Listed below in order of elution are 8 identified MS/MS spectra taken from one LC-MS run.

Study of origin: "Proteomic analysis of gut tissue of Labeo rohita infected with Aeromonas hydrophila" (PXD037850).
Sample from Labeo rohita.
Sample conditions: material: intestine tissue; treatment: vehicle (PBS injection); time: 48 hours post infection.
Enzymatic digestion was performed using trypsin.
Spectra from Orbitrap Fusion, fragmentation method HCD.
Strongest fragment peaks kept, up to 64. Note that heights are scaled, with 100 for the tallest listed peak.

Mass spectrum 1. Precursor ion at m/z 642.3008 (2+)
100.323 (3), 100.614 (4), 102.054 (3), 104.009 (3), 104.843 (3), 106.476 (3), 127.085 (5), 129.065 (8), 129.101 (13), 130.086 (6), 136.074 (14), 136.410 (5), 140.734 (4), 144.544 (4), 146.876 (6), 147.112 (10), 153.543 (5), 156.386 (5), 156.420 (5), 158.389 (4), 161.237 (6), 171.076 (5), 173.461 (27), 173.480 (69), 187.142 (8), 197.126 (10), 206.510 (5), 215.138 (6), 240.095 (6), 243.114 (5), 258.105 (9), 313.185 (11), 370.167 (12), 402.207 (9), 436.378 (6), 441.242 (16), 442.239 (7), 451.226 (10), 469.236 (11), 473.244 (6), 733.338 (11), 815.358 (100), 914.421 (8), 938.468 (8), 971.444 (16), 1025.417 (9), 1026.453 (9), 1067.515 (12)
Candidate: TNGPVENDYFK, probability 0.90
Measured neutral mass: 1282.587 Da
Assignments:
| m/z | ion |
|---|---|
| 102.05 | imm E |
| 129.10 | y1-H2O |
| 130.09 | y1-NH3 |
| 136.07 | imm Y |
| 147.11 | y1 |
| 370.17 | b4 |
| 441.24 | a5 |
| 451.23 | b5-H2O |
| 469.24 | b5 |
| 815.36 | y6 |
| 914.42 | y7 |

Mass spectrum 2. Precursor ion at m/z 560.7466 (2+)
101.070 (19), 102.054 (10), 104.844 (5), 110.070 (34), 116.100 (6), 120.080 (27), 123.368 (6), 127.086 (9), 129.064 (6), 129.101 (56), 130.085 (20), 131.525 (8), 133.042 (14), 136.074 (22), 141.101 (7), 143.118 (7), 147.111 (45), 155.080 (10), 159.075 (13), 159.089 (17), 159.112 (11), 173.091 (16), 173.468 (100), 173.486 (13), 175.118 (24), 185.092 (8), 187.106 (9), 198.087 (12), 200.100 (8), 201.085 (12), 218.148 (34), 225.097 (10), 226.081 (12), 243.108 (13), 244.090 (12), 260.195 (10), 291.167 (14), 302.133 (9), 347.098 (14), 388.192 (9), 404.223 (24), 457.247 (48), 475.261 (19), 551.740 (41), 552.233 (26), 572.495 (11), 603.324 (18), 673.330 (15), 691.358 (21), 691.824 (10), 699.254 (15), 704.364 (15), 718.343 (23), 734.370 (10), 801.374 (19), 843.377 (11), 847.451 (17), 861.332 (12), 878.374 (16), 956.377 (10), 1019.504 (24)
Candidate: QNC(+57.02)DGAAWAK, probability 0.99
Measured neutral mass: 1119.479 Da
Assignments:
| m/z | ion |
|---|---|
| 101.07 | a1 |
| 129.10 | y1-H2O |
| 130.09 | y1-NH3 |
| 133.04 | imm C(cam) |
| 147.11 | y1 |
| 159.09 | imm W |
| 200.10 | internal-GAA |
| 218.15 | y2 |
| 225.10 | b2-H2O |
| 226.08 | b2-NH3 |
| 243.11 | b2 |
| 244.09 | internal-DGA |
| 404.22 | y3 |
| 457.25 | y4-H2O |
| 475.26 | y4 |
| 551.74 | parent-H2O++ |
| 552.23 | parent-NH3++ |
| 603.32 | y6 |
| 718.34 | y7 |
| 878.37 | y8 |

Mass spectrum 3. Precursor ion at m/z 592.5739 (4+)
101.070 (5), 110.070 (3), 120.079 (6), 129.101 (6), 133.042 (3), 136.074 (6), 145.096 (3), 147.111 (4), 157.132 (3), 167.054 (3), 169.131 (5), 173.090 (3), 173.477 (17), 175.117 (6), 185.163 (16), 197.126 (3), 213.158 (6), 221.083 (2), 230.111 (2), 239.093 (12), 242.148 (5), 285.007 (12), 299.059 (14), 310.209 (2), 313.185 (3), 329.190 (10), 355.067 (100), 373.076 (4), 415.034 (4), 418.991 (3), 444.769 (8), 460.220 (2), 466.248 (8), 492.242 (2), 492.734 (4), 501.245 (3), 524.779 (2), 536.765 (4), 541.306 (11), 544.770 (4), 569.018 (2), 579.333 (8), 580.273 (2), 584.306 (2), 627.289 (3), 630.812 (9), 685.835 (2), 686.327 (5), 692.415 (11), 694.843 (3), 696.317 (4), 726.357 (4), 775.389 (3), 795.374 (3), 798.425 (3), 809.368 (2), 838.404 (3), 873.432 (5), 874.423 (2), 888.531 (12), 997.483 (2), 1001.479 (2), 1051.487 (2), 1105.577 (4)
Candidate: VLQATAHAQTQLGC(+57.02)PVIIHPGR, probability 0.90
Measured neutral mass: 2366.266 Da
Assignments:
| m/z | ion |
|---|---|
| 101.07 | imm Q |
| 110.07 | imm H |
| 133.04 | imm C(cam) |
| 175.12 | y1 |
| 185.16 | a2 |
| 213.16 | b2 |
| 310.21 | internal-PVI |
| 313.19 | internal-LQA |
| 329.19 | y3 |
| 444.77 | y8++ |
| 466.25 | y4 |
| 524.78 | y9++ |
| 579.33 | y5 |
| 692.42 | y6 |
| 888.53 | y8 |
| 1105.58 | y10 |

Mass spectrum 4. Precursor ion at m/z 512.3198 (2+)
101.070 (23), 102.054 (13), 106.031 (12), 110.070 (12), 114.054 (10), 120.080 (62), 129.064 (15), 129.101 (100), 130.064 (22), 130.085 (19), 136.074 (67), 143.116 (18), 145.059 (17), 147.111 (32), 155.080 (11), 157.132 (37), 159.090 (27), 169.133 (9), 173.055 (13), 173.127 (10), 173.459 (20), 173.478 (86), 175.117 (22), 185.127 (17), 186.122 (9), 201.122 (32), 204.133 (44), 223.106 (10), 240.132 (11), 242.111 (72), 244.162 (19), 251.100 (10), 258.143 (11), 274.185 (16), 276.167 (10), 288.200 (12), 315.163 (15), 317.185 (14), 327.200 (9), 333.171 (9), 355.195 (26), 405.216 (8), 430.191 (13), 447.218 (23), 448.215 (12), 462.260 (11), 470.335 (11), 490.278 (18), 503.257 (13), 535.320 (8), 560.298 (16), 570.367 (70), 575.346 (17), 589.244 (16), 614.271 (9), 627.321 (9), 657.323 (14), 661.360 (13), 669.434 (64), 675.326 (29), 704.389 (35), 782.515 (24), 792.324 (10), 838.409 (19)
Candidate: (+42.01)-AQLVGPLRK, probability 0.99
Measured neutral mass: 1022.625 Da
Assignments:
| m/z | ion |
|---|---|
| 101.07 | imm Q |
| 114.05 | b1 |
| 129.10 | y1-H2O |
| 130.09 | y1-NH3 |
| 147.11 | y1 |
| 242.11 | b2 |
| 327.20 | a3 |
| 355.20 | b3 |
| 570.37 | y5 |
| 669.43 | y6 |
| 704.39 | b7-NH3 |
| 782.52 | y7 |

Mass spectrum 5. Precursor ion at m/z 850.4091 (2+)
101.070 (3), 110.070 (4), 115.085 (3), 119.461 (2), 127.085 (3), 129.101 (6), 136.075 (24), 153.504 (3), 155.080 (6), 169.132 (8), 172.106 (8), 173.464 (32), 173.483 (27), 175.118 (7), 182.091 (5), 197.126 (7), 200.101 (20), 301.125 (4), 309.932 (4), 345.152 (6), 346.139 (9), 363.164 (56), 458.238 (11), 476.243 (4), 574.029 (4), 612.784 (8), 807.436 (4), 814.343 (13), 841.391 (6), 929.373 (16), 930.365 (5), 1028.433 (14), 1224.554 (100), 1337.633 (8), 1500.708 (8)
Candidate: QAYLPVVDYNTC(+57.02)TR, probability 0.99
Measured neutral mass: 1698.804 Da
Assignments:
| m/z | ion |
|---|---|
| 101.07 | a1 |
| 136.08 | imm Y |
| 169.13 | internal-PV-CO |
| 172.11 | a2 |
| 175.12 | y1 |
| 182.09 | b2-H2O |
| 197.13 | internal-PV |
| 200.10 | b2 |
| 345.15 | b3-H2O |
| 346.14 | b3-NH3 |
| 363.16 | b3 |
| 458.24 | b4-H2O |
| 476.24 | b4 |
| 612.78 | y10++ |
| 814.34 | y6 |
| 841.39 | parent-H2O++ |
| 929.37 | y7 |
| 1028.43 | y8 |
| 1224.55 | y10 |
| 1337.63 | y11 |
| 1500.71 | y12 |

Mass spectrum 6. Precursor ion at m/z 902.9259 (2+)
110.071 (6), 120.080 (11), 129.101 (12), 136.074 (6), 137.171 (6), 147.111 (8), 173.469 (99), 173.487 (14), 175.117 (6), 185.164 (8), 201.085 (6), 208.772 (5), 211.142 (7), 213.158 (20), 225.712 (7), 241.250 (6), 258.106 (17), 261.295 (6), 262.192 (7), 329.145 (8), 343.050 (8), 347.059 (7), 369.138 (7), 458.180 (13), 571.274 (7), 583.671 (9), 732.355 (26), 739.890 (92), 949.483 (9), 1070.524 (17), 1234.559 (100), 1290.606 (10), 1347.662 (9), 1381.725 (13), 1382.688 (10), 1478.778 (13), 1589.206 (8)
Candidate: EAGEAIPFEEPPESFR, probability 0.90
Measured neutral mass: 1803.837 Da
Assignments:
| m/z | ion |
|---|---|
| 120.08 | imm F |
| 175.12 | y1 |
| 201.09 | b2 |
| 258.11 | b3 |
| 369.14 | b4-H2O |
| 458.18 | b5 |
| 571.27 | b6 |
| 732.36 | y6 |
| 1234.56 | y10 |
| 1347.66 | y11 |

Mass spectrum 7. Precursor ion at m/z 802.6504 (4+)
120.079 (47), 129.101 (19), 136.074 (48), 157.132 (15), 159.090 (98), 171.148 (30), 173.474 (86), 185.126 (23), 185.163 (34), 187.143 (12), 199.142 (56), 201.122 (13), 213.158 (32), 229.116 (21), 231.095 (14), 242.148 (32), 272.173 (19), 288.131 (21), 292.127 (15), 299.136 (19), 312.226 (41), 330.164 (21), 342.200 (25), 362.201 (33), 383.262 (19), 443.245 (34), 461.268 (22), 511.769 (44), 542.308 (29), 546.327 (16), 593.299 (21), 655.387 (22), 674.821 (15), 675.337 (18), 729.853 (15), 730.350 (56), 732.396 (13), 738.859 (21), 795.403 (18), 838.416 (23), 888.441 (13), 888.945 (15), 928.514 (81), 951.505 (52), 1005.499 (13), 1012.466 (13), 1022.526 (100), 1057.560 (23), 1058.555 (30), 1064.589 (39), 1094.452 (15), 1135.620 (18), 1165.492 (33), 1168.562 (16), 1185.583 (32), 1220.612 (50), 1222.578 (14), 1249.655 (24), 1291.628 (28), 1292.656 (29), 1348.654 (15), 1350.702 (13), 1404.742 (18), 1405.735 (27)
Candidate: LVTEVIQNGDDFTWIQYYPNNHVVTNK, probability 0.90
Measured neutral mass: 3206.572 Da
Assignments:
| m/z | ion |
|---|---|
| 120.08 | imm F |
| 129.10 | y1-H2O |
| 136.07 | imm Y |
| 159.09 | imm W |
| 171.15 | internal-VV-CO |
| 185.16 | a2 |
| 199.14 | internal-VV |
| 201.12 | internal-VT |
| 213.16 | b2 |
| 229.12 | internal-EV |
| 231.10 | internal-TE |
| 242.15 | internal-IQ |
| 288.13 | internal-TW |
| 292.13 | internal-QY |
| 330.16 | internal-VTE |
| 342.20 | internal-EVI |
| 362.20 | y3 |
| 443.25 | b4 |
| 461.27 | y4 |
| 511.77 | y9++ |
| 542.31 | b5 |
| 593.30 | y10++ |
| 675.34 | y16+++ |
| 729.85 | y12-H2O++ |
| 730.35 | y12-NH3++ |
| 738.86 | y12++ |
| 795.40 | y13++ |
| 888.44 | y14++ |
| 888.95 | y14++ isotope |
| 1005.50 | y9-NH3 |
| 1022.53 | y9 |
| 1168.56 | y10-NH3 |
| 1185.58 | y10 |
| 1348.65 | y11 |

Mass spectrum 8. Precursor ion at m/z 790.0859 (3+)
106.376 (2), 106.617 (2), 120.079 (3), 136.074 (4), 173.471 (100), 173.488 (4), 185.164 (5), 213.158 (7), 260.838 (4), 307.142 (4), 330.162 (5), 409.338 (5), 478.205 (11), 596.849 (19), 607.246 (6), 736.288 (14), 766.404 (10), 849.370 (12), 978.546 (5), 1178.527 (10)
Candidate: VLPVINQVDVLTDLLEEGNC(+57.02)K, probability 0.90
Measured neutral mass: 2367.236 Da
Assignments:
| m/z | ion |
|---|---|
| 185.16 | a2 |
| 213.16 | b2 |
| 307.14 | y2 |
| 330.16 | internal-LTD |
| 478.21 | y4 |
| 607.25 | y5 |
| 736.29 | y6 |
| 849.37 | y7 |
| 978.55 | b9 |
| 1178.53 | y10 |